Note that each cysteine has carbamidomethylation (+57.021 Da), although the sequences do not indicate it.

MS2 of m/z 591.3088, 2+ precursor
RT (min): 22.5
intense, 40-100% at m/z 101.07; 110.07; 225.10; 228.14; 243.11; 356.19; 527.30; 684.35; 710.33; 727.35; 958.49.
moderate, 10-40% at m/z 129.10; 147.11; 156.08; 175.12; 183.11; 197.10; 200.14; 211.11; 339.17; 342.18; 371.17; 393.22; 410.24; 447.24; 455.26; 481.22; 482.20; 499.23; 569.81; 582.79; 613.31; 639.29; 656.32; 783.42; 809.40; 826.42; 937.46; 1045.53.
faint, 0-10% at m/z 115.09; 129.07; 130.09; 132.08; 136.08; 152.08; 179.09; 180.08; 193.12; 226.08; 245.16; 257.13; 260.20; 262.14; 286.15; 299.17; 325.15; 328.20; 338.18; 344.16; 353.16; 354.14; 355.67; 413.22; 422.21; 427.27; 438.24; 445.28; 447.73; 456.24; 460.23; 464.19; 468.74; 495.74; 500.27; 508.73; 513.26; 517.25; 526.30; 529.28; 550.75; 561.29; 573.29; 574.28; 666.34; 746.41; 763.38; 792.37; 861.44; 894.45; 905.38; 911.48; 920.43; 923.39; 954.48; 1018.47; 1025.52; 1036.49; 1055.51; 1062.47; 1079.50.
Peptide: LNQVAR[Deamidated]QQSH
How sure: 99%
Modified residues: citrullination on R6; Cleavages seen: 8 of 9; Protein: Poly(rC)-binding protein 1 (PCBP1, Q15365); Residues: 238-247; Taxon: Homo sapiens; Observed mass: 1180.603 Da; Stretches of unproven order: L1-N2
Marked peaks: 101.07 (imm. Q), 110.07 (imm. H), 156.08 (y1), 200.14 (a2), 211.11 (b2-NH3), 225.10 (y2-H2O), 228.14 (b2), 243.11 (y2), 257.13 (internal-QQ), 286.15 (internal-R[Deamidated]Q), 299.17 (internal-QVA), 328.20 (a3), 338.18 (b3-H2O), 339.17 (b3-NH3), 342.18 (internal-NQV), 344.16 (internal-QQS), 353.16 (y3-H2O), 354.14 (y3-NH3), 355.67 (y6-NH3^2), 356.19 (b3), 371.17 (y3), 413.22 (internal-NQVA), 427.27 (a4), 438.24 (b4-NH3), 455.26 (b4), 468.74 (y8-H2O^2), 481.22 (y4-H2O), 482.20 (y4-NH3), 499.23 (y4), 526.30 (b5), 582.79 (precursor-NH3^2), 639.29 (y5-NH3), 656.32 (y5), 710.33 (y6-NH3), 727.35 (y6), 809.40 (y7-NH3), 826.42 (y7), 937.46 (y8-NH3), 954.48 (y8)

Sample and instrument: The sample was taken from Homo sapiens. Sample details: material: saliva; clinical group: healthy; fraction: 5. Fragmentation = HCD.